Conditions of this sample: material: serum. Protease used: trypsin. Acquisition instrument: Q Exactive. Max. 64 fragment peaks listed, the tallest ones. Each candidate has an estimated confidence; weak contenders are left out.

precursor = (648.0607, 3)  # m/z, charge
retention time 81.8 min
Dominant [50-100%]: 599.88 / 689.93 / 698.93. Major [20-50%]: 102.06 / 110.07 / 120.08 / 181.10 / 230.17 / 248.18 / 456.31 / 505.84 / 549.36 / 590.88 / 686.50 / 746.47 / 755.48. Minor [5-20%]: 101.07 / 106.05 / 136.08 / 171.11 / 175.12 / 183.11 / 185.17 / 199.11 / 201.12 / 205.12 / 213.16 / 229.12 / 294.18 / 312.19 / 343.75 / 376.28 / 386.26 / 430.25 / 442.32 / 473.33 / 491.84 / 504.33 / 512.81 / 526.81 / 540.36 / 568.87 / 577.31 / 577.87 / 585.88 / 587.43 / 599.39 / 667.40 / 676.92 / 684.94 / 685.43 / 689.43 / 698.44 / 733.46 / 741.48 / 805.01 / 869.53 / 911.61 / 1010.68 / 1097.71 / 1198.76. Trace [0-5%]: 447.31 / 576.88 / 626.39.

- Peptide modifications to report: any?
  Yes, this peptide carries a TMT 6/10/11-plex tag on the N-terminus and a TMT 6/10/11-plex tag on K1.

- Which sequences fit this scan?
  {"[TMT6plex]-K[TMT6plex]VPQVSTPTLVEVS": "99%"}

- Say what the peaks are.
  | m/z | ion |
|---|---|
| 106.05 | y1 |
| 205.12 | y2 |
| 587.43 | b1 |
| 686.50 | b2 |
| 343.75 | b2^2 |
| 911.61 | b4 |
| 456.31 | b4^2 |
| 1010.68 | b5 |
| 505.84 | b5^2 |
| 1097.71 | b6 |
| 549.36 | b6^2 |
| 1198.76 | b7 |
| 599.88 | b7^2 |
| 698.93 | b9^2 |
| 755.48 | b10^2 |
| 805.01 | b11^2 |
| 869.53 | b12^2 |
| 540.36 | b6-18^2 |
| 590.88 | b7-18^2 |
| 689.93 | b9-18^2 |
| 746.47 | b10-18^2 |
| 171.11 | int TP-28 |
| 181.10 | int TP-18 |
| 185.17 | int LV-28 |
| 199.11 | int TP |
| 201.12 | int VE-28 |
| 213.16 | int LV |
| 229.12 | int VE |
| 294.18 | int PTL-18 |
| 312.19 | int PTL |
| 101.07 | imm(Q) |
| 102.06 | imm(E) |
| 230.17 | tag ion |

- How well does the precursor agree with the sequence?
  m/z (calc) = 648.0590; error = +2.6 ppm.

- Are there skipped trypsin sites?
  Number missed: 1, directly after K1.

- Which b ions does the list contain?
  b1, b2, b4, b5, b6, b7, b9, b10, b11 and b12.